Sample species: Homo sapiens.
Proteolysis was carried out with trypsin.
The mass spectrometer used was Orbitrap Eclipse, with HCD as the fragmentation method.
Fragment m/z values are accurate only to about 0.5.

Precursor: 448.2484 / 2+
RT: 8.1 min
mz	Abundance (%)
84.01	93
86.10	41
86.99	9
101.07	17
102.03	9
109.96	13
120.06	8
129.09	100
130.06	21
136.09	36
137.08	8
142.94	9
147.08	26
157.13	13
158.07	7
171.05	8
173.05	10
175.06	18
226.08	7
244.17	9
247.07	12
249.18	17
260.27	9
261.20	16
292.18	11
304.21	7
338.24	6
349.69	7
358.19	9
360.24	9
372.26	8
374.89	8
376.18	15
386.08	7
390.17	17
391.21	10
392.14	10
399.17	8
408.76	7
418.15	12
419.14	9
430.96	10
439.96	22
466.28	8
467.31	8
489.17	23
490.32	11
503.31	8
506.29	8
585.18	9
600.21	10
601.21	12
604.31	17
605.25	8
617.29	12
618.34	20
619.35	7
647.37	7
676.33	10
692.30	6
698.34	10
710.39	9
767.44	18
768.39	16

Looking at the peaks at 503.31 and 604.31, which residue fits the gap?
Observed difference: 101.00. Matching residue: threonine (T). Residue mass: 101.05.

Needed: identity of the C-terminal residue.
Lysine, symbol K.

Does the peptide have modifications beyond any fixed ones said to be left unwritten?
Negative.

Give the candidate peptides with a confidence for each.
KYTLENK
Certainty: 99%

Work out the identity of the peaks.
y1-H2O at 129.09, imm. L/I at 86.10, imm. Y at 136.09, y1 at 147.08, b5-NH3 at 618.34, y6 at 767.44, y3 at 390.17, a1 at 101.07, y5 at 604.31, y2 at 261.20, b3-NH3 at 376.18, b5-H2O at 617.29, b2 at 292.18, y4 at 503.31, y5 isotope at 605.25, y3-H2O at 372.26, b4 at 506.29, b5-NH3 isotope at 619.35

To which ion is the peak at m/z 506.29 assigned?
The peak at m/z 506.29 comes from b4, that is, the first 4 residues (KYTL), charge 1+.

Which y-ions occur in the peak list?
y1, y2, y3, y4, y5 and y6.

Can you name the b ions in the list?
b2 and b4.